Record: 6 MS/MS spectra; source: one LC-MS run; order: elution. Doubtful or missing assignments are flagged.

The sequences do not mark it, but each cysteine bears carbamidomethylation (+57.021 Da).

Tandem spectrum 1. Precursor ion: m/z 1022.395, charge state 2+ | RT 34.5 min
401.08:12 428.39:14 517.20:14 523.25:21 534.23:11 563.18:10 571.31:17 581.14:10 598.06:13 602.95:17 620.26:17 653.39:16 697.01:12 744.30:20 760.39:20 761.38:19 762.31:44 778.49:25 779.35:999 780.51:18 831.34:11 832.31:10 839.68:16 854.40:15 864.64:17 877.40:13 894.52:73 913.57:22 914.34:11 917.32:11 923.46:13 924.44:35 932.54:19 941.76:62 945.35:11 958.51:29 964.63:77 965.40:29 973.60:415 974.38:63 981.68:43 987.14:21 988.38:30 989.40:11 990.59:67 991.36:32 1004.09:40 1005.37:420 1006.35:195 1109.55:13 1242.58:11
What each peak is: 913.57 y18 2+ | 987.14 y19 2+ | 779.35 y8-H3PO4 | 1109.55 y12-H3PO4 | 778.49 y16-H3PO4 2+ | 973.60 prec-H3PO4 2+ | 780.51 y8-H3PO4 isotope
Suggested sequence: AM(+15.99)GDEDSDESGGGS(+79.97)PKPSPK
Conf.: 55%
Other possibilities: AM(+15.99)GDEDS(+79.97)DESGGGSPKPSPK, probability 25%
Positional isomers that this scan does not fully resolve.
Observed mass: 2042.775 Da

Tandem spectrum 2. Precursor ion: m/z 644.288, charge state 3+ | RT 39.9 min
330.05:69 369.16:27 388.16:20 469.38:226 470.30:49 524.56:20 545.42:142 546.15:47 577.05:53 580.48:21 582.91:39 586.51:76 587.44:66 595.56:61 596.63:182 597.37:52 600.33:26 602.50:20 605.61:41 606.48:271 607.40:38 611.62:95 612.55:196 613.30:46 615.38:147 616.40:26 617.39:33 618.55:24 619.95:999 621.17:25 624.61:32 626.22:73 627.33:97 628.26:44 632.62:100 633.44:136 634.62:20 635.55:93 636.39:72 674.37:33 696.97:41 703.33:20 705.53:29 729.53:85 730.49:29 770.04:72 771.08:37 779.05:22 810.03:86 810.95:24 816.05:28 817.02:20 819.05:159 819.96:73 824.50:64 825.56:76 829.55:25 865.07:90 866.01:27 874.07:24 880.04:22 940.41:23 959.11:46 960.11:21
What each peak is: no assignments
Suggested sequence: no reliable match
Observed mass: 1929.842 Da

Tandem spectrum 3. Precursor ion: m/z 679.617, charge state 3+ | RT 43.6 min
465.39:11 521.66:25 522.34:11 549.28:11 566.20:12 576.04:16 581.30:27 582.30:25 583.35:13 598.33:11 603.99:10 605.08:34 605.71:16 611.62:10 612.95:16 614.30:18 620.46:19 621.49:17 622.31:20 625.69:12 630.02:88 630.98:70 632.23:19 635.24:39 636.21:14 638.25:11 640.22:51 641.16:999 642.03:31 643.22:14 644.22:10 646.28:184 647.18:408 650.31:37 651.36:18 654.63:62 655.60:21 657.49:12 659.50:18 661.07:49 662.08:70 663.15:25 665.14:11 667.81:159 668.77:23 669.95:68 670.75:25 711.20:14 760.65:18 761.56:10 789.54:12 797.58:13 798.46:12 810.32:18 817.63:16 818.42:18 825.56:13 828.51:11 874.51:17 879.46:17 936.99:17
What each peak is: 521.66 y9 2+ | 647.18 prec-H3PO4 3+
Suggested sequence: ECLGRPDS(+79.97)LNEHEGSEK
Conf.: 90%
Other possibilities: ECLGRPDSLNEHEGS(+79.97)EK, probability 5%
Positional isomers that this scan does not fully resolve.
PTMs: phosphorylation on S8 | Source protein: RB1-inducible coiled-coil protein 1 (Rb1cc1, Q9ESK9) | Residues: 215-231 | Species: Mus musculus | Observed mass: 2035.829 Da

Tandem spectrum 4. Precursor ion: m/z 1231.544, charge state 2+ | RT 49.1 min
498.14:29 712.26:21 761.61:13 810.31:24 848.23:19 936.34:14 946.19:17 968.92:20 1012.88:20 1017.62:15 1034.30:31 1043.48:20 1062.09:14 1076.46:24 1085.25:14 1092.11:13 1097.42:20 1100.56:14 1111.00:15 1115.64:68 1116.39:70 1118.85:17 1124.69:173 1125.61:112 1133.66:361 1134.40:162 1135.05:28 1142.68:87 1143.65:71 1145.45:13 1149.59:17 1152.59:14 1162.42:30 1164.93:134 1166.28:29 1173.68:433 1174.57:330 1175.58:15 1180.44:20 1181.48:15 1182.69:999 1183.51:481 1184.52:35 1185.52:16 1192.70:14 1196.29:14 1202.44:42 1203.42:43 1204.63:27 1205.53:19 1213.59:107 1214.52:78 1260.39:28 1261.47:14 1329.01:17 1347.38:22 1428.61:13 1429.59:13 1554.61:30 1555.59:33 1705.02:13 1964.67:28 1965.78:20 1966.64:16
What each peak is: 498.14 y4 | 810.31 y7 | 1034.30 y9 | 1260.39 y11 | 1347.38 y12 | 1173.68 y22 2+ | 1115.64 b11 | 1202.44 b12 | 1964.67 b19 | 712.26 y7-H3PO4 | 936.34 y9-H3PO4 | 1162.42 y11-H3PO4 | 1124.69 y22-H3PO4 2+ | 1164.93 y22-H2O 2+ | 1097.42 b11-H2O | 1554.61 b16-H3PO4 | 1182.69 prec-H3PO4 2+ | 1261.47 y11 isotope | 1555.59 b16-H3PO4 isotope | 1965.78 b19 isotope
Suggested sequence: DKTESVTSGPLSPEGS(+79.97)PSKS(+79.97)PSK
Conf.: 70%
Other possibilities: DKTESVTSGPLSPEGS(+79.97)PSKSPS(+79.97)K, probability 15%
Positional isomers that this scan does not fully resolve.
Source protein: Beta-adducin (Add2, Q9QYB8) | Residues: 681-703 | Species: Mus musculus | Observed mass: 2461.073 Da

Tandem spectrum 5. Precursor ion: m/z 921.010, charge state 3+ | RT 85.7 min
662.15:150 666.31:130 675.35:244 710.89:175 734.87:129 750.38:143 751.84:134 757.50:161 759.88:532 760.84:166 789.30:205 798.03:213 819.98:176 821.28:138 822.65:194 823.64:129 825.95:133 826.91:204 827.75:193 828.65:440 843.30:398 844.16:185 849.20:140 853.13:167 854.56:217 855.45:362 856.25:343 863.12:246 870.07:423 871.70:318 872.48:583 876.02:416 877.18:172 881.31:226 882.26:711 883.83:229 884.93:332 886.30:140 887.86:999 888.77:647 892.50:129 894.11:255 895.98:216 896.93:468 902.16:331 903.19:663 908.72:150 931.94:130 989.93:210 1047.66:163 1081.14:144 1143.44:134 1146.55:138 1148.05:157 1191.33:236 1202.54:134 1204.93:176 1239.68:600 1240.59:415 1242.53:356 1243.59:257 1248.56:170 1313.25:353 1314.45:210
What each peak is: no assignments
Suggested sequence: no reliable match
Observed mass: 2760.008 Da

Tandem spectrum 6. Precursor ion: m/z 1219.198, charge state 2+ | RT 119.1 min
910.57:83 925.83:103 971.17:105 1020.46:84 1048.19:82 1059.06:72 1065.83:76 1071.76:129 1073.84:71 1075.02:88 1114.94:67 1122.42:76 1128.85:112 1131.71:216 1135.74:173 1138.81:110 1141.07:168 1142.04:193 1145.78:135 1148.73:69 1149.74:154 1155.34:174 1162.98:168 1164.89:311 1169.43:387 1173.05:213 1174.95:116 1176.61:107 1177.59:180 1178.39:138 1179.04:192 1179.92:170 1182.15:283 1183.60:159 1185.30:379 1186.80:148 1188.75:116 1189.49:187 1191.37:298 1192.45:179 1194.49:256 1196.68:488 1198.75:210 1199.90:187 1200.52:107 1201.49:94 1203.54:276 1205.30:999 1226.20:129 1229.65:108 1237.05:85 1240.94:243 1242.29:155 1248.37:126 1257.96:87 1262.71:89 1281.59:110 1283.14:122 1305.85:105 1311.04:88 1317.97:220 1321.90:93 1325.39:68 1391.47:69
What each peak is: no assignments
Suggested sequence: not identified
Observed mass: 2436.381 Da

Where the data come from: The biological source of the sample is Mus musculus. Global hippocampal phosphoproteome profiling of the 5XFAD familial Alzheimer's disease mouse model versus wild-type mice across three ages (three, six and nine months) with equal numbers of males and females. These runs belong to the nine-month time point. The sample: material: hippocampus; time: 9 months of age; extract: TiO2-enriched phosphopeptides. Protease: trypsin. Spectra were recorded on LTQ Orbitrap Elite using CID fragmentation. Fragment tolerance: 0.5 m/z.